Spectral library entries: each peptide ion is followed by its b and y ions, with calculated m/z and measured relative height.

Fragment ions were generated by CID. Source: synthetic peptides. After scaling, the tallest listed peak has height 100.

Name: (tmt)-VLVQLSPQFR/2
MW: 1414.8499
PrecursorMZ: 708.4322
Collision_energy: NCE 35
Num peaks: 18
322.187 4 y2
329.239 40 b1
442.323 45 b2
450.246 2 y3
487.775 3 y8++
541.391 45 b3
547.299 78 y4
634.331 23 y5
669.450 48 b4
747.415 20 y6
782.534 40 b5
869.566 100 b6
875.473 38 y7
966.619 2 b7
974.542 44 y8
1087.626 85 y9
1094.677 9 b8
1241.745 8 b9

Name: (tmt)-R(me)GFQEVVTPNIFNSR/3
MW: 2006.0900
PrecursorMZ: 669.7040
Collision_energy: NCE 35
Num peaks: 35
262.151 1 y2
302.692 1 b3++
366.721 4 b4++
376.194 7 y3
424.225 16 y7++
431.243 81 b5++
457.308 2 b2
474.749 10 y8++
480.777 81 b6++
523.262 19 y4
524.283 5 y9++
530.311 57 b7++
573.817 2 y10++
580.835 42 b8++
604.377 2 b3
629.361 6 b9++
636.346 13 y5
638.338 4 y11++
686.383 11 b10++
702.367 2 y12++
732.435 4 b4
742.925 10 b11++
750.389 13 y6
816.459 7 b12++
847.442 100 y7
861.478 11 b5
873.480 4 b13++
916.996 3 b14++
948.490 40 y8
960.546 16 b6
1047.558 21 y9
1059.615 13 b7
1146.627 6 y10
1160.662 11 b8
1275.669 1 y11

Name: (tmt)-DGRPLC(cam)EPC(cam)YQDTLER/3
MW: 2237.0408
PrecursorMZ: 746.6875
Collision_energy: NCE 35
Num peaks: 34
279.664 3 b3++
304.162 1 y2
345.197 22 b1
384.732 2 b5++
402.219 2 b2
417.246 2 y3
464.747 9 b6++
518.293 84 y4
529.269 54 b7++
542.740 3 y8++
558.320 5 b3
577.795 4 b8++
591.266 12 y9++
633.320 8 y5
657.810 12 b9++
735.803 1 y11++
739.342 4 b10++
761.379 5 y6
768.457 1 b5
803.371 12 b11++
840.871 2 y13++
860.885 100 b12++
911.409 26 b13++
924.442 11 y7
947.433 54 y15++
967.951 9 b14++
1032.472 45 b15++
1057.530 8 b7
1084.473 4 y8
1181.526 48 y9
1310.568 3 y10
1470.599 1 y11
1680.736 3 y13
1720.762 2 b12

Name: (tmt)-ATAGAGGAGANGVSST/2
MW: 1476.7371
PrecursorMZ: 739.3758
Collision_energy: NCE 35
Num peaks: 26
294.130 13 y3
301.207 9 b1
393.198 4 y4
402.255 9 b2
450.219 9 y5
473.292 17 b3
530.314 9 b4
564.262 22 y6
601.351 48 b5
635.299 4 y7
658.372 22 b6
692.321 35 y8
715.394 17 b7
763.358 9 y9
786.431 100 b8
820.380 9 y10
843.452 22 b9
877.401 26 y11
914.489 91 b10
1005.460 13 y13
1028.532 30 b11
1076.497 4 y14
1085.554 17 b12
1177.544 4 y15
1184.622 91 b13
1271.654 17 b14

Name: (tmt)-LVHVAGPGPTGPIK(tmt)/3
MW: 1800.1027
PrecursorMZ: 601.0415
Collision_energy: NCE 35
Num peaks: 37
290.194 11 b3++
293.710 4 y3++
322.221 1 y4++
339.729 8 b4++
343.254 3 b1
375.247 9 b5++
376.276 17 y1
403.758 24 b6++
421.271 32 y6++
442.323 9 b2
449.782 6 y7++
452.284 5 b7++
480.795 60 b8++
489.360 17 y2
498.308 100 y8++
526.819 72 y9++
529.321 3 b9++
562.337 22 y10++
579.382 51 b3
586.413 70 y3
608.356 6 b11++
611.871 4 y11++
643.434 43 y4
678.450 25 b4
680.401 1 y12++
713.424 8 b13++
729.935 1 y13++
744.482 9 y5
749.487 52 b5
806.509 56 b6
841.534 38 y6
898.556 11 y7
960.583 19 b8
995.609 6 y8
1052.630 5 y9
1123.667 1 y10
1215.705 1 b11

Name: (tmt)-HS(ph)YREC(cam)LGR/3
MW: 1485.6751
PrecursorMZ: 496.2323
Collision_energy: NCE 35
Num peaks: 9
175.119 1 y1
367.229 2 b1
395.703 10 y6++
427.200 5 b4++
477.235 100 y7++
505.255 2 y4
534.227 9 b2
560.734 3 y8++
634.298 4 y5

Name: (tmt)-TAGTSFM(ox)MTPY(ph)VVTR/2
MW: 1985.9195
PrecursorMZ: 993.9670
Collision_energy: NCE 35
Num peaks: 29
331.218 15 b1
375.235 10 y3
402.255 16 b2
458.220 2 y7++
459.276 10 b3
474.303 5 y4
560.324 23 b4
647.356 23 b5
717.333 4 y5
764.832 1 y12++
794.425 28 b6
814.386 100 y6
828.862 1 y14++
915.434 63 y7
941.460 21 b7
1046.474 15 y8
1072.500 26 b8
1173.548 50 b9
1193.509 13 y9
1270.601 3 b10
1340.578 11 y10
1427.610 10 y11
1513.631 3 b11
1528.658 5 y12
1585.679 9 y13
1612.699 5 b12
1656.716 7 y14
1711.767 4 b13
1812.815 4 b14

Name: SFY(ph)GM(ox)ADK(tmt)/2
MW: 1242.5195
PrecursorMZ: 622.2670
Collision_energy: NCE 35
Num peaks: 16
235.108 5 b2
355.191 4 y4++
376.276 100 y1
383.702 2 y5++
478.137 44 b3
491.303 63 y2
505.217 62 y6++
535.159 14 b4
562.340 91 y3
578.751 9 y7++
682.194 22 b5
709.375 13 y4
753.231 13 b6
766.397 64 y5
868.258 19 b7
1009.426 21 y6

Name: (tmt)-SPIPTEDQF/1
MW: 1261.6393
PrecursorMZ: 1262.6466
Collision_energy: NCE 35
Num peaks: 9
527.339 38 b3
538.214 1 y4
725.440 6 b5
736.315 42 y6
849.399 2 y7
854.482 20 b6
946.452 27 y8
969.509 100 b7
1097.568 28 b8

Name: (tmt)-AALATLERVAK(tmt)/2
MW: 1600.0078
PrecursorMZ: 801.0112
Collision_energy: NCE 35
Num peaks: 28
301.207 41 b1
372.244 66 b2
376.276 57 y1
447.313 30 y2
472.808 4 y6++
485.328 76 b3
523.332 13 y7++
528.324 25 b8++
546.381 40 y3
556.366 55 b4
558.851 8 y8++
577.858 11 b9++
613.377 36 b10++
615.393 6 y9++
650.911 11 y10++
657.413 37 b5
702.482 100 y4
770.497 86 b6
831.525 25 y5
899.540 75 b7
944.609 26 y6
1045.657 56 y7
1055.641 30 b8
1116.694 88 y8
1154.709 14 b9
1225.747 49 b10
1229.778 42 y9
1300.815 43 y10

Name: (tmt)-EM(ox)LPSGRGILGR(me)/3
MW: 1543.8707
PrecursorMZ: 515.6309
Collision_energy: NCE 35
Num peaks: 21
189.135 17 y1
246.156 12 y2
343.227 5 y6++
359.213 71 b1
371.738 16 y7++
415.254 3 y8++
463.780 33 y9++
472.324 18 y4
506.248 41 b2
508.773 18 b7++
520.322 4 y10++
529.346 98 y5
537.284 9 b8++
593.826 57 b9++
619.332 73 b3
650.368 40 b10++
678.879 100 b11++
685.447 6 y6
803.417 8 b5
860.439 5 b6
926.553 2 y9